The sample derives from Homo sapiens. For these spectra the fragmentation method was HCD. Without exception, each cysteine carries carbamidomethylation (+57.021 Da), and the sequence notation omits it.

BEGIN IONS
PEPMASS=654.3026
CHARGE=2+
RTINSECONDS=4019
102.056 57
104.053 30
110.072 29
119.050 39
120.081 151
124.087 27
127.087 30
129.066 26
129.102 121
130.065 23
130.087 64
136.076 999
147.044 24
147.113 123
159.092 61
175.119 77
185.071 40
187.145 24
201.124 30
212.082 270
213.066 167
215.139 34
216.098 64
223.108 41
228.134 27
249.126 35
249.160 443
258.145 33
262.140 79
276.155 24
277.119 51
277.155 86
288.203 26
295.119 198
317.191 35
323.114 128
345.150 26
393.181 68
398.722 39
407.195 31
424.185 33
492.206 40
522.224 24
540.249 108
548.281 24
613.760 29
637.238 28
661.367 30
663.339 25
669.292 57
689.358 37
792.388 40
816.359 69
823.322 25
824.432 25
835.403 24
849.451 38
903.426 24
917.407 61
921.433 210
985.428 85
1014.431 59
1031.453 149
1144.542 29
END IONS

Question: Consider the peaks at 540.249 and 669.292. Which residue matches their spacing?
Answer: The interval measures 129.043 and matches glutamate (E), residue mass 129.043.

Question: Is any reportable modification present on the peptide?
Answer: Modifications to report: none.

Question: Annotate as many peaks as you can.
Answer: y1 +K at 147.113 | y2 +D at 262.140 | y3 +M at 393.181 | y4 +F at 540.249 | y5 +E at 669.292 | y6 +F at 816.359 | y7 +T at 917.407 | y8 +N at 1031.453 | y9 +L at 1144.542 | b2 +YL at 277.155 | y1-H2O at 129.102 | y1-NH3 at 130.087 | y8-NH3 at 1014.431 | a2 at 249.160 | internal NT at 216.098 | internal LN at 228.134 | internal TF at 249.126 | internal FE at 277.119 | internal FEF at 424.185 | internal NTFE at 492.206 | imm. E at 102.056 | imm. M at 104.053 | imm. F at 120.081 | imm. Y at 136.076

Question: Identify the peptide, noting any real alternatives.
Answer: YLNTFEFMDK 99%

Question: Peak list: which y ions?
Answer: y1, y2, y3, y4, y5, y6, y7, y8 and y9.